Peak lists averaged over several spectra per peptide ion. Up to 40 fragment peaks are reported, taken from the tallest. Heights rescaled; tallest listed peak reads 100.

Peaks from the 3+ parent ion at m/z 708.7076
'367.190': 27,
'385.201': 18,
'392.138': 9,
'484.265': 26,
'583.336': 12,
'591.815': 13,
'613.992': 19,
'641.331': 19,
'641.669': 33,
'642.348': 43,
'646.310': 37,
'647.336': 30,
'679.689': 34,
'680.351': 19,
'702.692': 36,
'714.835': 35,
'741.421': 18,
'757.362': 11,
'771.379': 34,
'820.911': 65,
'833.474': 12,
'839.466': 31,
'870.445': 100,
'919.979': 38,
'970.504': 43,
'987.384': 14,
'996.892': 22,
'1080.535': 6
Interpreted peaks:
| m/z | ion |
|---|---|
| 757.362 | y7 |
| 646.310 | y13(2+) |
| 714.835 | y14(2+) |
| 771.379 | y15(2+) |
| 870.445 | y17(2+) |
| 919.979 | y18(2+) |
| 970.504 | y19(2+) |
| 647.336 | y19(3+) |
| 679.689 | y20(3+) |
| 385.201 | b4 |
| 484.265 | b5 |
| 583.336 | b6 |
| 833.474 | b8 |
| 367.190 | b4-18 |
| 702.692 | parent-18(3+) |
Peptide candidates:
1) SPTVVVLHGGPHSVSVSSYSK	0.99
Mods: none
Calculated monoisotopic mass: 2123.1011 Da
Intensity explained: 61%
Order not shown by the fragments: G9-V14, S15-K21

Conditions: Sample species: Zea mays. For these spectra the fragmentation method was CID.